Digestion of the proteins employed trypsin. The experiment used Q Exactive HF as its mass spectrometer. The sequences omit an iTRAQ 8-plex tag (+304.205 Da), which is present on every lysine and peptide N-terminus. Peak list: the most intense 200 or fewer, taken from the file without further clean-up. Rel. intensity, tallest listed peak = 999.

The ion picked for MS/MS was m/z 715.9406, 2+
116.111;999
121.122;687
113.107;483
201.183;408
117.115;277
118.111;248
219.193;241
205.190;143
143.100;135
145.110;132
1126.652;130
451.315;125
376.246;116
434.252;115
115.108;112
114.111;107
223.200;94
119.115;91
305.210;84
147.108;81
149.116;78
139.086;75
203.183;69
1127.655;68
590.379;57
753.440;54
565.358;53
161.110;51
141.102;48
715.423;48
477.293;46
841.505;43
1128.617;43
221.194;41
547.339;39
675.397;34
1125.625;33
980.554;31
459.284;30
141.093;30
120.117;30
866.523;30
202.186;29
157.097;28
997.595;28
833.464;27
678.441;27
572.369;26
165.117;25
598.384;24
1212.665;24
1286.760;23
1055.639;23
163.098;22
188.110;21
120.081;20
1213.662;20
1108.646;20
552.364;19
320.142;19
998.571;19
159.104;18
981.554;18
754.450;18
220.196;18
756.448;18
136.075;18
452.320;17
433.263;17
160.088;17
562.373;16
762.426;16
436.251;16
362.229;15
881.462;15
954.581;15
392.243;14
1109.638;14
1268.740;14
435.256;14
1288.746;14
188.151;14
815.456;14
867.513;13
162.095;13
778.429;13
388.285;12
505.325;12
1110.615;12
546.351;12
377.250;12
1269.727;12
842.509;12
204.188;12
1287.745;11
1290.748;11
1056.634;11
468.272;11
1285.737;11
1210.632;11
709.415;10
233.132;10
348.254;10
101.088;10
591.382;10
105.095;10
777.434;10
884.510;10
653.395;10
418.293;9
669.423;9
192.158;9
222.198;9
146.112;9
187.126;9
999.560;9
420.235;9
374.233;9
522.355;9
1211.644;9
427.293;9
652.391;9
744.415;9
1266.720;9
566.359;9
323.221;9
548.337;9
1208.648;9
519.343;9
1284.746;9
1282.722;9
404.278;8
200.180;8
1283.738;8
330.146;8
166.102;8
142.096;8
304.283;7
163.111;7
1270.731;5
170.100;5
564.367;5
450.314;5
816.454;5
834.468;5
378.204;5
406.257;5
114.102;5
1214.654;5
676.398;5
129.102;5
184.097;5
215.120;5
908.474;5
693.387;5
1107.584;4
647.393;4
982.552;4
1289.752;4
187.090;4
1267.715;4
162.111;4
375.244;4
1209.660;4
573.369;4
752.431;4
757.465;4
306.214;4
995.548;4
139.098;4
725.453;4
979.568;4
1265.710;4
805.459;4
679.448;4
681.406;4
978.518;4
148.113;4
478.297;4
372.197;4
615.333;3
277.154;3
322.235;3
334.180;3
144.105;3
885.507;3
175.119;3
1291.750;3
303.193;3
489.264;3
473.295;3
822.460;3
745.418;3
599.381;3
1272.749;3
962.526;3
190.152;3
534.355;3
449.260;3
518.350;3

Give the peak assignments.
y1 +K: 451.315
y2 +N: 565.358
y3 +I: 678.441
y4 +Y: 841.505
y5 +I: 954.581
y6 +T: 1055.639
b1 +A: 376.246
b2 +T: 477.293
b3 +I: 590.379
b4 +Y: 753.440
b5 +I: 866.523
b6 +N: 980.554
b2-H2O: 459.284
b3-H2O: 572.369
a1: 348.254
immonium Y: 136.075
cleaved tag: 305.210
tag reporter: 113.107
tag reporter: 114.102
tag reporter: 114.111
tag reporter: 115.108
tag reporter: 116.111
tag reporter: 117.115
tag reporter: 118.111
tag reporter: 119.115
tag reporter: 120.117
tag reporter: 121.122
cleaved tag iso1: 306.214
b1 iso1: 377.250
y1 iso1: 452.320
b2 iso1: 478.297
y2 iso1: 566.359
b3-H2O iso1: 573.369
b3 iso1: 591.382
y3 iso1: 679.448
b4 iso1: 754.450
y4 iso1: 842.509
b6 iso1: 981.554
b6 iso2: 982.552
y6 iso1: 1056.634

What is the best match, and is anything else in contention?
* ATIYINK (prob. 99%)

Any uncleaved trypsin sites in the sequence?
The peptide contains none.